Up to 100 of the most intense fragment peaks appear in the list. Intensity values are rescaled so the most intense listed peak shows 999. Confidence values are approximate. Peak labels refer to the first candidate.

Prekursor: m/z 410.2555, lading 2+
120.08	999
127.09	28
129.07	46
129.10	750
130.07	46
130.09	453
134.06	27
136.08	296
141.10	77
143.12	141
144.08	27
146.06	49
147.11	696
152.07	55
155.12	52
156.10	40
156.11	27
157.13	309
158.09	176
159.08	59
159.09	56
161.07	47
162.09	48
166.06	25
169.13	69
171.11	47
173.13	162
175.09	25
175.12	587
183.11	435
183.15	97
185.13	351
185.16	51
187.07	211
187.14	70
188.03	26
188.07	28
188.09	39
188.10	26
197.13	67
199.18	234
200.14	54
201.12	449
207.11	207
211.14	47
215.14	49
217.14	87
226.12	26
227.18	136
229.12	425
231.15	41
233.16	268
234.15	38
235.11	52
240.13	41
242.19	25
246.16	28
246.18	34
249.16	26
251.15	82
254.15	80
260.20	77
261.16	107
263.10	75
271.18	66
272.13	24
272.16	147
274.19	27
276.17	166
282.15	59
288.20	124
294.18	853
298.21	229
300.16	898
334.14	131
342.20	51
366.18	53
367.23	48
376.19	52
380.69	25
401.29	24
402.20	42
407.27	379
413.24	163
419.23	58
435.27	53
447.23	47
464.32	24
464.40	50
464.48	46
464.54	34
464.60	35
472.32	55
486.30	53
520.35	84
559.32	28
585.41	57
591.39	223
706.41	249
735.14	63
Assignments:
147.11 → y_1 +K
294.18 → y_2 +F
407.27 → y_3 +L
520.35 → y_4 +I
591.39 → y_5 +A
706.41 → y_6 +N[+0.9840]
229.12 → b_2 +LN[+0.9840]
300.16 → b_3 +A
413.24 → b_4 +I
129.10 → y_1-18
130.09 → y_1-17
276.17 → y_2-18
282.15 → b_3-18
201.12 → a_2
272.16 → a_3
157.13 → internal AI-28
159.08 → internal N[+0.9840]A-28
185.13 → internal AI
187.07 → internal N[+0.9840]A
199.18 → internal IL-28
227.18 → internal IL
233.16 → internal LF-28
261.16 → internal LF
298.21 → internal AIL
120.08 → imm F
Suggested sequence: LN[+0.9840]AILFK
Confidence: near certain, 99%
Molecular formula: C40H66N8O10 | Monoisotopic mass: 818.4902 Da | Precursor error: +7.6 ppm | Intensity explained: 63% | Bonds covered: 6 of 6 | Protein match: Protein diaphanous homolog 1 (DIAPH1, O60610) | Protein positions: 937-943 | Neutral mass: 818.496 Da

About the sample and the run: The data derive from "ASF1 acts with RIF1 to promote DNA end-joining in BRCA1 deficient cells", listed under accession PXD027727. Sample: Homo sapiens. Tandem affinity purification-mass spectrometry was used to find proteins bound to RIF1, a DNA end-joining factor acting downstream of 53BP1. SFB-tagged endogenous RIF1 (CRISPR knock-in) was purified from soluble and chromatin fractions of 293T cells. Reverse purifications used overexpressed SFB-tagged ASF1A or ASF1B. Recorded for this sample: strain: HEK293T; material: cells; genotype: overexpression of SFB-tagged ASF1B; treatment: bait: SFB-ASF1B; extract: tandem affinity purification. The proteins had been digested by trypsin. Instrument: Q Exactive HF (fragmentation by HCD).